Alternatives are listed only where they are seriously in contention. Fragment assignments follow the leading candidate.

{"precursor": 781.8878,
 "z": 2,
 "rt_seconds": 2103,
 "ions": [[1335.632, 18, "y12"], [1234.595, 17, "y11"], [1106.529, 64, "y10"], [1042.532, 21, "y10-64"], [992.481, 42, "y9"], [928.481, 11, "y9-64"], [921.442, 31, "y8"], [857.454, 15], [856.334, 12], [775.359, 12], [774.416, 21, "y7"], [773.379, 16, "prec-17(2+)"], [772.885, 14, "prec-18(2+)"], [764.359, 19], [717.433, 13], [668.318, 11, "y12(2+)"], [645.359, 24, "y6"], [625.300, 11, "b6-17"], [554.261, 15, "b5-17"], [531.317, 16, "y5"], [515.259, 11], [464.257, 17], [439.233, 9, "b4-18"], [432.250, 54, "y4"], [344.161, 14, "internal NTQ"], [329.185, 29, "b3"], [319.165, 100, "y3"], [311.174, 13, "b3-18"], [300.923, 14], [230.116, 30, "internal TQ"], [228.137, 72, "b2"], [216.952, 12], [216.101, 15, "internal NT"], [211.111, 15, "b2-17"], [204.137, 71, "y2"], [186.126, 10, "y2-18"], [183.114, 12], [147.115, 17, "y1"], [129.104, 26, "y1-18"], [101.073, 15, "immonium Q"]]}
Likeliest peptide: INTQNAM[Oxidation]ENVIN[Deamidated]GK (confidence 99%)
Mods: oxidation on M7 and deamidation on N12
Formula: C63H107N19O25S
Calculated monoisotopic mass: 1561.7406 Da
Explained intensity: 86%
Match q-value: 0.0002
Residues the ladder does not order: I1-N2

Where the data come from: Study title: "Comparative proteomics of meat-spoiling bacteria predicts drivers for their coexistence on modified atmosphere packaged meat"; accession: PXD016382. Experimental condition: material: bacterial cells; medium: meat simulation medium; time: exponential growth phase. For digestion, trypsin was used. Instrument: Q Exactive HF-X (fragmentation by HCD).